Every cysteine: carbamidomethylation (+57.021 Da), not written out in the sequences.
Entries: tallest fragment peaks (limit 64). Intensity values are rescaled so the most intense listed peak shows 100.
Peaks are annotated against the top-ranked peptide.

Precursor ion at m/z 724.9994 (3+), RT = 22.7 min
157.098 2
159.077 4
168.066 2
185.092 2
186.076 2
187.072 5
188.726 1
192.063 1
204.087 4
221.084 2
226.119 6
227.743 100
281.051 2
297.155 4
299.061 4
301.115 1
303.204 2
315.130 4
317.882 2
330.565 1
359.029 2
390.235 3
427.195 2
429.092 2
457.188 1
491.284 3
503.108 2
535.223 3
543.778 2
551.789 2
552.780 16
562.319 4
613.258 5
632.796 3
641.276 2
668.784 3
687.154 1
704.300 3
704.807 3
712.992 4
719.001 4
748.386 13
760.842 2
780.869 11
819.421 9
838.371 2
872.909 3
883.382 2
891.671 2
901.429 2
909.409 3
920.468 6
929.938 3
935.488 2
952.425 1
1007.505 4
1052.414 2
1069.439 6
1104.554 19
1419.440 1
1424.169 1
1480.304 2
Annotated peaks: {"303.204": "y3 +GVK", "390.235": "y4 +S", "491.284": "y5 +T", "562.319": "y6 +A", "748.386": "y8 +GE", "819.421": "y9 +A", "920.468": "y10 +T", "1007.505": "y11 +S", "1104.554": "y12 +P", "552.780": "y12^2+", "632.796": "y13^2+ +C", "780.869": "y16^2+ +PQA", "872.909": "y18^2+ +PS", "901.429": "y19^2+ +G", "929.938": "y20^2+ +G", "187.072": "b2 +GE", "315.130": "b3 +Q", "613.258": "b7", "838.371": "b9 +PQ", "909.409": "b10 +A", "1069.439": "b11 +C", "543.778": "y12-H2O^2+", "1052.414": "b11-NH3", "159.077": "a2", "719.001": "precursor-H2O^3+", "157.098": "int. GV", "185.092": "int. PS", "226.119": "int. PQ", "297.155": "int. PQA", "457.188": "int. PQAC", "641.276": "int. PSPQAC"}
Sequence: GEQGGPSPQACPSTAGEATSGVK
Estimated confidence: confident, 99%
Elemental formula: C87H141N27O36S; Calculated mass: 2171.9753 Da; Error: +0.5 ppm; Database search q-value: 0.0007; Precursor neutral mass: 2171.976 Da; Order taken from the database: G1-E2, P6-S7, P8-Q9, G16-E17, G21-K23

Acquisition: Protease used: trypsin. The technique used to fragment the peptides was HCD.